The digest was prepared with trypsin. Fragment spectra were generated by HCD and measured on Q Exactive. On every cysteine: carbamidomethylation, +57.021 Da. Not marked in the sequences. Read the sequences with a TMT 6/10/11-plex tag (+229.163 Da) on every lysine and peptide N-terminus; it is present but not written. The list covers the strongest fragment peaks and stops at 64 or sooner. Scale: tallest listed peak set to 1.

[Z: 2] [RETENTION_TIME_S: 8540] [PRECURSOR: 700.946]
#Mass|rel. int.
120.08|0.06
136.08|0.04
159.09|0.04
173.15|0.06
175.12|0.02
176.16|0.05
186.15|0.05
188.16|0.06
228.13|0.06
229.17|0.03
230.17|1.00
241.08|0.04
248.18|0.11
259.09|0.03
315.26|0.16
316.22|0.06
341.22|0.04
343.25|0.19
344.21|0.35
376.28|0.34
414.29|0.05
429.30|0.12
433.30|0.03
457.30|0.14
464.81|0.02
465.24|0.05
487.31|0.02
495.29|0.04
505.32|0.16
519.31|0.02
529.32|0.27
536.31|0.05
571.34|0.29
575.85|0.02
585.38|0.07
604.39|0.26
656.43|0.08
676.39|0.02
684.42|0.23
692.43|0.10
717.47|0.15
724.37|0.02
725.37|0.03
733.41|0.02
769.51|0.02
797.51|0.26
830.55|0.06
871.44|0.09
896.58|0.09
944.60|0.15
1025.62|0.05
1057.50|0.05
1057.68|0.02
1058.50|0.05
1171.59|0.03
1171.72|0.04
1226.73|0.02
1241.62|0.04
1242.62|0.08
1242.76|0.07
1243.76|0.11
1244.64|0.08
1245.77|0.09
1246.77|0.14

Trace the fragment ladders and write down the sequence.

In neutral form, the 2+ precursor at m/z 700.946 has a mass of 1399.877 Da.

y ladder, read from the C-terminal end, beginning with water plus a proton (19.018):
y1 376.28: +357.26 = K(+229.16)
y2 505.32: +129.04 = maybe E
y3 604.39: +99.07 = V
y4 717.47: +113.08 = L/I
y5 830.55: +113.08 = L/I
y6 944.60: +114.05 = N
y7 1057.68: +113.08 = L/I
Subtracting the last y ion from MH+: 343.20 = N with the terminal +229.16

b series | from N-terminus | start H+ (1.007):
b1 344.21: +343.20 = N with the terminal +229.16
b2 457.30: +113.09 = L/I
b3 571.34: +114.04 = N
b4 684.42: +113.08 = L/I
b5 797.51: +113.09 = L/I
b6 896.58: +99.07 = V
b7 1025.62: +129.04 = maybe E
From the final b ion to the full peptide (MH+, water subtracted): 357.25 = K(+229.16)

That gives NLNLLV{129.04}K; these steps do not settle the rest. Each L may be isoleucine.

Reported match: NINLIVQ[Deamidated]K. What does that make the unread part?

Q[Deamidated] accounts for the 129.04 gap (calc. 129.043).
Whole peptide: calculated 1399.880 Da, measured 1399.877.

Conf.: almost certain
Ion assignments: internal IN 228.13, cleaved tag 230.17, a(1) 316.22, internal INL 341.22, b(1) 344.21, y(1) 376.28, a(2) 429.30, b(2) 457.30, y(2)-H2O 487.31, y(2) 505.32, b(3) 571.34, y(3) 604.39, a(4) 656.43, b(4) 684.42, prec-NH3^2 692.43, y(4) 717.47, a(5) 769.51, b(5) 797.51, y(5) 830.55, b(6) 896.58, y(6) 944.60, b(7) 1025.62, y(7) 1057.68